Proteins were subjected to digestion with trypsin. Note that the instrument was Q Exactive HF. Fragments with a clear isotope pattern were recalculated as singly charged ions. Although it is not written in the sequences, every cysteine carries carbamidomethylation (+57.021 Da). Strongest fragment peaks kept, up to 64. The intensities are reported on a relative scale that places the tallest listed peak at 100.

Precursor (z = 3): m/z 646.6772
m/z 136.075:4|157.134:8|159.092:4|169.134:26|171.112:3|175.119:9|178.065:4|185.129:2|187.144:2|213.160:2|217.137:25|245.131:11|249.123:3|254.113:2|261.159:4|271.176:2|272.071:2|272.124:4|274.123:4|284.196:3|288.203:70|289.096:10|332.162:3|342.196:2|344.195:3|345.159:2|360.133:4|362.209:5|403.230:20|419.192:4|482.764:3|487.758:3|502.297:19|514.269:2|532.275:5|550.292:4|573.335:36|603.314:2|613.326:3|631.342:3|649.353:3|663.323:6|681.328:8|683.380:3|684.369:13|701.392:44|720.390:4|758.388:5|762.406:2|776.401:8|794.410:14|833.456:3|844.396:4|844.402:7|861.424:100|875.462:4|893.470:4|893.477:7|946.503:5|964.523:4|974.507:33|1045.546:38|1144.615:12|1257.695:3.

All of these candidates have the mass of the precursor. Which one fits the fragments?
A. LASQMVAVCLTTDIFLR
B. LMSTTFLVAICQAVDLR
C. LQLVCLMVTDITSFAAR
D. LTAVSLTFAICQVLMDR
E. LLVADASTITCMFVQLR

B, that is, LMSTTFLVAICQAVDLR. How many b and y ions match? 3 for A, 18 for B, 1 for C, 1 for D and 2 for E.

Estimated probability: 99%
Peak identities: [(175.119, "y1"), (288.203, "y2"), (403.230, "y3"), (502.297, "y4"), (573.335, "y5"), (701.392, "y6"), (861.424, "y7"), (974.507, "y8"), (487.758, "y8 2+"), (1045.546, "y9"), (1144.615, "y10"), (1257.695, "y11"), (245.131, "b2"), (332.162, "b3"), (681.328, "b6"), (794.410, "b7"), (893.477, "b8"), (964.523, "b9"), (271.176, "y2-NH3"), (683.380, "y6-H2O"), (684.369, "y6-NH3"), (342.196, "y6-H2O 2+"), (844.396, "y7-NH3"), (514.269, "y9-H2O 2+"), (663.323, "b6-H2O"), (776.401, "b7-H2O"), (875.462, "b8-H2O"), (946.503, "b9-H2O"), (217.137, "a2"), (157.134, "internal AI-CO"), (171.112, "internal VA"), (185.129, "internal AI"), (213.160, "internal LV"), (249.123, "internal TF"), (261.159, "internal FL"), (274.123, "internal IC"), (284.196, "internal LVA"), (289.096, "internal CQ"), (344.195, "internal TFL-H2O"), (345.159, "internal AIC"), (360.133, "internal CQA"), (362.209, "internal TFL")]